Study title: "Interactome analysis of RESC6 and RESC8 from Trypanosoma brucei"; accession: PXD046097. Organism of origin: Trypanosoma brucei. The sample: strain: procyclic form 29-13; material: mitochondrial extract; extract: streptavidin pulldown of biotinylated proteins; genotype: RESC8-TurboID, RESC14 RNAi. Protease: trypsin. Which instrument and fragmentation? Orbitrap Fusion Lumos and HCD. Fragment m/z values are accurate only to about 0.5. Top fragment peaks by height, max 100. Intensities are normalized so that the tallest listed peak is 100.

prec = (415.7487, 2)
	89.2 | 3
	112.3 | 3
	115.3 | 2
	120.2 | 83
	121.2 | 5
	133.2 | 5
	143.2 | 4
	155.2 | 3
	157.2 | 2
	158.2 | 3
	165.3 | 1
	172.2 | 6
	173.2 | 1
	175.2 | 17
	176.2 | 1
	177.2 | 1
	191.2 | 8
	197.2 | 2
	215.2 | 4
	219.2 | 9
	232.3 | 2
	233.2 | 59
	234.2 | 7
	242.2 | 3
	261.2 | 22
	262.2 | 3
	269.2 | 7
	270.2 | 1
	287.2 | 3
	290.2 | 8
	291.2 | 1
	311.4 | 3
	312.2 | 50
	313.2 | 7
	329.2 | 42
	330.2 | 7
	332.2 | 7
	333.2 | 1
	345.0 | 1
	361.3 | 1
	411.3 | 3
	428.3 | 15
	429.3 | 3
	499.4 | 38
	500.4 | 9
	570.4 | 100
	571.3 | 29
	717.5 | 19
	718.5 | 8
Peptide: LFAAVPGR, 99%
Mods: none | Theoretical neutral mass: 829.4810 Da | Mass error: +2.2 ppm | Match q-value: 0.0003 | Protein: Acetyl-CoA carboxylase, putative (Tb08.10K10.720, Q57YR7) | Residues: 665-672 | Neutral mass: 829.483 Da | Order taken from the database: P6-G7
Peaks accounted for: 120.2 imm F, 157.2 y1-H2O, 158.2 y1-NH3, 175.2 y1, 215.2 y2-NH3, 233.2 a2, 261.2 b2, 312.2 y3-NH3, 329.2 y3, 332.2 b3, 411.3 y4-NH3, 428.3 y4, 429.3 y4 M+1, 499.4 y5, 500.4 y5 M+1, 570.4 y6, 571.3 y6 M+1, 717.5 y7, 718.5 y7 M+1